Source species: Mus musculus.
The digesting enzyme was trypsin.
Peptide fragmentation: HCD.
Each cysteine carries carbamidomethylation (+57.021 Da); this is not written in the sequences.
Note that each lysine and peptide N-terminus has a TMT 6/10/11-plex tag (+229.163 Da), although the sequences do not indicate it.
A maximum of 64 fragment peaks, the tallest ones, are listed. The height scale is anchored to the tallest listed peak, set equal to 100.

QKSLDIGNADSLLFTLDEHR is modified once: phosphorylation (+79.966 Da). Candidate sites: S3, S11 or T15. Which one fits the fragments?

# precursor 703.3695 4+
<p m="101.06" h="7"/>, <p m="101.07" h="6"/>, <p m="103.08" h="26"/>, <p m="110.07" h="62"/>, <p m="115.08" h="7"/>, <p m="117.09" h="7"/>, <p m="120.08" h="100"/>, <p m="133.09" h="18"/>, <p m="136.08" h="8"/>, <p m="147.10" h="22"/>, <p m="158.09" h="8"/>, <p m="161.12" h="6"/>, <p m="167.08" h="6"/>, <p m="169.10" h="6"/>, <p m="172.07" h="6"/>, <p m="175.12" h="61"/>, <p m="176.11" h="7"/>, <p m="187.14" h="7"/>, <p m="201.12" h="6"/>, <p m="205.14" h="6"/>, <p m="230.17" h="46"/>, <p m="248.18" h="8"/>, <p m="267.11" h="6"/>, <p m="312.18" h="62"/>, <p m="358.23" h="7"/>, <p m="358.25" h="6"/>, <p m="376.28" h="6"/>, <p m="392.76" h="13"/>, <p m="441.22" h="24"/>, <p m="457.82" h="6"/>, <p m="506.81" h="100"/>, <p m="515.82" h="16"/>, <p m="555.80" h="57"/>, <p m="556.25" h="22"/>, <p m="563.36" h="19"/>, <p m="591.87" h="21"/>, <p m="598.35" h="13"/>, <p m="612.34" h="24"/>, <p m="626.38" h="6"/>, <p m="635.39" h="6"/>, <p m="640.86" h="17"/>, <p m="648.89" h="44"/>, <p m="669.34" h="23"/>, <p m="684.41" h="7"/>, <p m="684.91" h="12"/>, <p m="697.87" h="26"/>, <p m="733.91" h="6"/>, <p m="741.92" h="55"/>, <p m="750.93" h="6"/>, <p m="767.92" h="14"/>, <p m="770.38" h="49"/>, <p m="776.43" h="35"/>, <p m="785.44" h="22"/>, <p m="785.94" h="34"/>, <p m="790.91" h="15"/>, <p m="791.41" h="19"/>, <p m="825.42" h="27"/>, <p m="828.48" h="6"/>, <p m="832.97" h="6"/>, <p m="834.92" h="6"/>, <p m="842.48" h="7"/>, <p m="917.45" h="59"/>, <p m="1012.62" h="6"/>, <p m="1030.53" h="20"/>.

Ion(s) b5²⁺ at 555.80, b6²⁺ at 612.34 and b8²⁺ at 697.87: match for S3, no match for S11. There is a fit between b5²⁺ at 555.80, y6 at 770.38 and y7 at 917.45 and S3, and none between b5²⁺ at 555.80, y6 at 770.38 and y7 at 917.45 and T15. S3 is the modified position, so the peptide reads QKS(ph)LDIGNADSLLFTLDEHR.

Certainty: 99%
Peak labels: 506.81 (b5-H3PO4²⁺); 120.08 (imm F); 110.07 (imm H); 312.18 (y2); 175.12 (y1); 917.45 (y7); 555.80 (b5²⁺); 741.92 (b10-H3PO4²⁺); 770.38 (y6); 230.17 (cleaved tag); 648.89 (b8-H3PO4²⁺); 785.94 (b11-H3PO4²⁺ M+1); 825.42 (b11-H2O²⁺); 697.87 (b8²⁺); 441.22 (y3); 612.34 (b6²⁺); 669.34 (y5); 785.44 (b11-H3PO4²⁺); 556.25 (y4); 591.87 (b7-H3PO4²⁺); 1030.53 (y8); 563.36 (b6-H3PO4²⁺); 791.41 (b10²⁺ M+1); 640.86 (b7²⁺); 790.91 (b10²⁺); 392.76 (b3-H3PO4²⁺); 158.09 (y1-NH3); 684.41 (b9-H3PO4²⁺); 358.23 (b1); 201.12 (int(SL)); 267.11 (int(EH)); 358.25 (b2²⁺); 172.07 (int(GN)); 1012.62 (b5-H3PO4); 101.07 (imm Q)